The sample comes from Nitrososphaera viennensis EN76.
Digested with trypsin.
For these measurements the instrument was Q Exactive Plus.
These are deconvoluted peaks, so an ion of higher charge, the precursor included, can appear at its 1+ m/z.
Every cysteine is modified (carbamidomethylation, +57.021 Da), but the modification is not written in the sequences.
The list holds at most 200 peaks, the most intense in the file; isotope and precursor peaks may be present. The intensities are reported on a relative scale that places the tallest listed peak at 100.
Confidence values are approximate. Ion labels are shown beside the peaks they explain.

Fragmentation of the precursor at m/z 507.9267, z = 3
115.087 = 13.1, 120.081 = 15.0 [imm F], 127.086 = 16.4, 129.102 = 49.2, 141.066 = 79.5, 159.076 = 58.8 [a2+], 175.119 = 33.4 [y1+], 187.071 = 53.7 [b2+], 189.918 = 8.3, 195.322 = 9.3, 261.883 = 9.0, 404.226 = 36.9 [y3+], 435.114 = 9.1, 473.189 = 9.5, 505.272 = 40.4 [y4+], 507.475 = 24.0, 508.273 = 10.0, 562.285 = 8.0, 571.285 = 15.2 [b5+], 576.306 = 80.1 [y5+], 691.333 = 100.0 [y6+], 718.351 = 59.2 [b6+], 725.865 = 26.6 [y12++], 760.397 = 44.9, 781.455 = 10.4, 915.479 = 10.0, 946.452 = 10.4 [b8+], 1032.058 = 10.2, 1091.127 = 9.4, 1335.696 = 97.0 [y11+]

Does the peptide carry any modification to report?
Negative.

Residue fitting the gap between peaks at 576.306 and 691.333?
The spacing of 115.027 matches aspartate (D), whose residue mass is 115.027.

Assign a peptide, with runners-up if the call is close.
ADLDRFIDATQTR
Estimated probability: 99%
Other contenders: none

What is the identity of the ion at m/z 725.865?
Peak at m/z 725.865, assigned y12++: the last 12 residues (DLDRFIDATQTR), charge 2+.

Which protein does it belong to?
Argininosuccinate synthase (argG, A0A060HL48), residues 325 to 337.